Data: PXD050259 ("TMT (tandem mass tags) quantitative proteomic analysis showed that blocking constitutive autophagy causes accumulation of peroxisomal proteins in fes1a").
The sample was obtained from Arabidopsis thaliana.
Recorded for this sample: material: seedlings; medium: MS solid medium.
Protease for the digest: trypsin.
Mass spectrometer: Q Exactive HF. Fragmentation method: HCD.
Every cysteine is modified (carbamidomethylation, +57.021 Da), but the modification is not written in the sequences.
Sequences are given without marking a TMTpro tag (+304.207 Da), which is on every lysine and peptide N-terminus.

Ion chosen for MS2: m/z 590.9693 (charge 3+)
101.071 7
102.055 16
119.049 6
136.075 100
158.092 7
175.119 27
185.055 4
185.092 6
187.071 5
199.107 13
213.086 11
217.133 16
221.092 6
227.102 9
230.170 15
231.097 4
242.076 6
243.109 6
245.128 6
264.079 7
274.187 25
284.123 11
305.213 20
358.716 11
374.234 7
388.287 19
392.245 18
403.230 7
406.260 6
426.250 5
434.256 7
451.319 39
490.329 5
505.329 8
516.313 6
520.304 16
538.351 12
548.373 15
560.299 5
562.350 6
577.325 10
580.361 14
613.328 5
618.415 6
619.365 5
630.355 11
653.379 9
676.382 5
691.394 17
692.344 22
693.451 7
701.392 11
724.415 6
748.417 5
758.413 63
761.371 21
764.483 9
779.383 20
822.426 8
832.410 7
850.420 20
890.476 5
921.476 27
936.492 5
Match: SQGDSAYGANLEVR (prob. 99%)
Modified residues: only the fixed ones
Chemical formula: C68[13C]7H120N20[15N]2O27
Precursor error: -0.5 ppm
Share of listed intensity explained: 56%
Observed mass: 1769.886 Da
Order not shown by the fragments: D4-S5
Annotated peaks: 101.07 Q immonium, 102.06 E immonium, 136.08 Y immonium, 158.09 y1-NH3, 175.12 y1, 221.09 internal YG, 243.11 internal GAN, 274.19 y2, 305.21 intact tag, 392.25 b1, 403.23 y3, 516.31 y4, 520.30 b2, 560.30 b3-NH3, 577.33 b3, 613.33 y5-NH3, 630.36 y5, 701.39 y6, 758.41 y7, 761.37 b5-H2O, 779.38 b5, 822.43 a6, 832.41 b6-H2O, 850.42 b6, 921.48 y8